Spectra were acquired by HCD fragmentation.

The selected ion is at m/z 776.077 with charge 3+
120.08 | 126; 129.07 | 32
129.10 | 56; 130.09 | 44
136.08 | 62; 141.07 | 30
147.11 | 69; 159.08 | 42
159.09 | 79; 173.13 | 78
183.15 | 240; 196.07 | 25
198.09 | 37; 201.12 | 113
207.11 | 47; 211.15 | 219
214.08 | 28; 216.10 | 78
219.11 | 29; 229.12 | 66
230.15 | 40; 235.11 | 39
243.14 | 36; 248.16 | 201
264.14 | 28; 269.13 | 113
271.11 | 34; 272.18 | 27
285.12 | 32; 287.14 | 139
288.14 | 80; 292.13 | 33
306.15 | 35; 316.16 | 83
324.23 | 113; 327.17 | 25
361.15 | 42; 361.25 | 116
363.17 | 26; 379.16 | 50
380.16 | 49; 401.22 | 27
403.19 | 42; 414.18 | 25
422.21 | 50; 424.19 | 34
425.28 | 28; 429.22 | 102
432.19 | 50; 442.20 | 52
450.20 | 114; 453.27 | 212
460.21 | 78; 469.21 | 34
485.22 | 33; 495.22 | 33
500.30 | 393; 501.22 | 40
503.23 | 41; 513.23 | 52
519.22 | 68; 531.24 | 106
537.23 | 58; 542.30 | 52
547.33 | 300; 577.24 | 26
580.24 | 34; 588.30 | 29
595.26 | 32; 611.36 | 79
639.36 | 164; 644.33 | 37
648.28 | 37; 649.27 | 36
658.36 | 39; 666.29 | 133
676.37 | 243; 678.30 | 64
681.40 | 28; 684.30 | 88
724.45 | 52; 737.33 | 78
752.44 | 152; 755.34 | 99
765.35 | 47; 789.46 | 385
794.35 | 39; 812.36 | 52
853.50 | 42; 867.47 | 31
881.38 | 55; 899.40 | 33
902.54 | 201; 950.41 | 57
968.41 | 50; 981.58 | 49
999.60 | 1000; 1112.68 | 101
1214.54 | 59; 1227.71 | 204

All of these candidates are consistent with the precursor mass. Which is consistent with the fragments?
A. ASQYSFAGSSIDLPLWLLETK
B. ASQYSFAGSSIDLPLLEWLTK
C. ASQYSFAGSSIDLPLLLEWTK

Chosen: B (ASQYSFAGSSIDLPLLEWLTK). The counts of b and y ions that match are 17 for A, 20 for B and 18 for C.

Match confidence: high
What each peak is: 999.60 y8, 500.30 y8++, 789.46 y6, 547.33 y4, 676.37 y5, 183.15 int(LP-CO), 211.15 int(LP), 453.27 int(PLLE), 1227.71 y10, 248.16 y2, 902.54 y7, 639.36 int(PLLEW), 752.44 int(PLLEWL), 287.14 b3, 666.29 b6-H2O, 120.08 immonium F, 361.25 y3, 450.20 b4, 201.12 int(SI), 269.13 b3-H2O, 324.23 int(LPL), 429.22 int(LEW), 1112.68 y9, 755.34 b7, 684.30 b6, 288.14 int(SFA-H2O), 159.09 immonium W, 173.13 int(SI-CO), 737.33 b7-H2O, 216.10 int(SQ), 147.11 y1, 519.22 b5-H2O, 229.12 int(ID), 136.08 immonium Y, 1214.54 b12, 537.23 b5, 129.10 y1-H2O, 881.38 b9-H2O, 542.30 int(LLEW), 812.36 b8, 432.19 b4-H2O, 379.16 int(SQY), 422.21 a4, 968.41 b10-H2O, 981.58 y8-H2O, 207.11 int(SF-CO), 130.09 y1-NH3, 403.19 int(SSID), 159.08 b2, 361.15 int(SQY-H2O), 230.15 y2-H2O, 235.11 int(SF), 658.36 y5-H2O, 794.35 b8-H2O, 198.09 int(SQ-H2O), 243.14 int(LE), 306.15 int(SFA), 469.21 int(YSFA), 292.13 int(QY), 899.40 b9, 129.07 int(AG), 141.07 b2-H2O, 219.11 int(FA), 264.14 int(QY-CO), 401.22 int(WLT), 363.17 int(SFAG)